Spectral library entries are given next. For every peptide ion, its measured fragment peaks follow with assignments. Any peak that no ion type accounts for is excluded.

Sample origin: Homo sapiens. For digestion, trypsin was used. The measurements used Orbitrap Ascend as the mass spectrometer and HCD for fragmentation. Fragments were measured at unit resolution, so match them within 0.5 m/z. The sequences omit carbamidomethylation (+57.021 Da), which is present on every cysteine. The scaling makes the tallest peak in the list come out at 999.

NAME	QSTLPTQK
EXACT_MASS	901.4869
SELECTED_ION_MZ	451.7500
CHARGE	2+
#m/z	Abundance	annotation
129.10	428	y1-H2O
147.10	95	y1
188.02	232	a2
199.10	106	b2-NH3
216.05	192	b2
275.10	187	y2
299.01	102	b3-H2O
376.13	103	y3
412.29	105	b4-H2O
442.79	231	precursor-H2O++
455.29	152	y4-H2O
473.30	999	y4
586.42	158	y5
669.41	72	y6-H2O
687.50	442	y6
END
Conf.: 0.99

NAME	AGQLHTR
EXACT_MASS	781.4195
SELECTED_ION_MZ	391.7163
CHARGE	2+
#m/z	Abundance	annotation
110.07	389	imm. H
129.12	624	b2
175.08	776	y1
276.06	297	y2
382.71	304	precursor-H2O++
507.32	999	b5
608.29	425	b6
END
Conf.: 0.90